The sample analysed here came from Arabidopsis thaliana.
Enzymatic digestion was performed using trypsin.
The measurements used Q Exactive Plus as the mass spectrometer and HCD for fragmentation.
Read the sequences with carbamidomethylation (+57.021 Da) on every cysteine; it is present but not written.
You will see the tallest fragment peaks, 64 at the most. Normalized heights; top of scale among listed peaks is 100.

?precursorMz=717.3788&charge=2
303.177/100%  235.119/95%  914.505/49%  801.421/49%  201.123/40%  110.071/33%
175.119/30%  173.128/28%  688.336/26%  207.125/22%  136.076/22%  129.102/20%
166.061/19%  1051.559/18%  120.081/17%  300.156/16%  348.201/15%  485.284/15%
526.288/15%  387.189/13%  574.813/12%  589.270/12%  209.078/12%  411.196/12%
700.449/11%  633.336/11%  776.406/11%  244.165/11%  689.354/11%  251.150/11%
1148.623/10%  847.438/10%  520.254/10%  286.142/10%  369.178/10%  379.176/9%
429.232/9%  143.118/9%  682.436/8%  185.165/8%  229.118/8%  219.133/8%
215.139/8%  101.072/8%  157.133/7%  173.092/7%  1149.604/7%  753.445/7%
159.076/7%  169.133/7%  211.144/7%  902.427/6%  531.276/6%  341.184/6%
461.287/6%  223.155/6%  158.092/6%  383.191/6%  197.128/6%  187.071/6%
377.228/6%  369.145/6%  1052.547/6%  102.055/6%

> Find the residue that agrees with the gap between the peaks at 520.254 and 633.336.
Difference 113.082, in line with leucine or isoleucine (L/I) (residue mass 113.084).

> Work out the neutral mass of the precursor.
1432.743 Da; that is (m/z − 1.00728) times 2.

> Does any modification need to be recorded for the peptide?
No, none to report.

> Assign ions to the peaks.
y2 303.177, y8 914.505, y7 801.421, imm. H 110.071, y1 175.119, y6 688.336, y9 1051.559, LPH internal 348.201, y9++ 526.288, y10++ 574.813, y5 589.270, b6 633.336, y10 1148.623, b5 520.254, b3 286.142, imm. Q 101.072, LPHL internal 461.287, y1-NH3 158.092, b4 383.191

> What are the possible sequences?
DGLPHLIVNGDQR, 0.99

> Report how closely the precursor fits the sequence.
We calculate m/z 717.3784, so the error is +0.5 ppm.